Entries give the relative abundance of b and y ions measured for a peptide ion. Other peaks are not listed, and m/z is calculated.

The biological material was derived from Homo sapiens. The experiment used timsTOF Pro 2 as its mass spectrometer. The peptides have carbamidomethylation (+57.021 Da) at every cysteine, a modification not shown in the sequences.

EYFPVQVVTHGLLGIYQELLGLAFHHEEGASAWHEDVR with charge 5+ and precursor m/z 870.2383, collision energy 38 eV
274.187 100 y2
293.113 37 b2
440.182 43 b3
500.236 38 y8++
518.257 26 y4
655.316 35 y5
685.859 42 b12++
693.308 31 y12++
770.912 53 b14++
841.395 45 y6
863.430 25 b7
903.901 40 y15++
939.419 32 y16++
1024.472 82 y18++
1081.014 23 y19++
1200.605 21 b10
1202.078 31 y21++
1266.107 25 y22++

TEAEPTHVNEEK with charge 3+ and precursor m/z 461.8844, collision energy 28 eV
231.098 44 b2
276.155 31 y2
378.188 51 y6++
428.712 100 y7++
431.177 51 b4
477.238 97 y8++
519.241 87 y4
541.759 27 y9++
577.278 62 y10++
618.309 91 y5
629.278 30 b6
641.799 49 y11++
755.368 57 y6
856.416 51 y7
953.469 77 y8
979.448 27 b9

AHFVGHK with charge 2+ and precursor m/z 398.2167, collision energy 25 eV
284.172 34 y2
341.193 65 y3
356.172 80 b3
440.262 34 y4
455.240 32 b4
512.262 62 b5
587.330 100 y5
649.320 69 b6

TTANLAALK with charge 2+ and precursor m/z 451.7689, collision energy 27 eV
260.197 48 y2
331.234 21 y3
402.271 50 y4
501.267 15 b5
515.355 36 y5
572.304 21 b6
629.398 32 y6
700.435 100 y7
801.483 43 y8

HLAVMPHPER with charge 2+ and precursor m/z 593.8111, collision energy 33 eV
251.150 100 b2
322.187 65 b3
401.214 15 y3
421.256 39 b4
538.273 28 y4
552.296 55 b5
635.326 55 y5
766.366 13 y6
786.408 26 b7
865.435 6 y7
936.472 42 y8
1012.503 25 b9
1049.556 36 y9

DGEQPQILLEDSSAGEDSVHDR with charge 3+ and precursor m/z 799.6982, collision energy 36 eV
302.098 82 b3
307.156 52 y5++
427.205 62 y3
430.157 100 b4
457.702 26 y8++
526.273 31 y4
527.210 31 b5
536.736 38 y10++
580.252 37 y11++
613.305 31 y5
637.766 32 y12++
655.268 35 b6
702.287 72 y13++
728.332 8 y6
758.829 45 y14++
768.352 37 b7
815.371 33 y15++
857.375 9 y7
871.913 41 y16++
914.396 20 y8
935.943 36 y17++
984.469 85 y18++
985.433 11 y9
1072.465 9 y10
1159.497 8 y11
1403.567 8 y13
1516.651 17 y14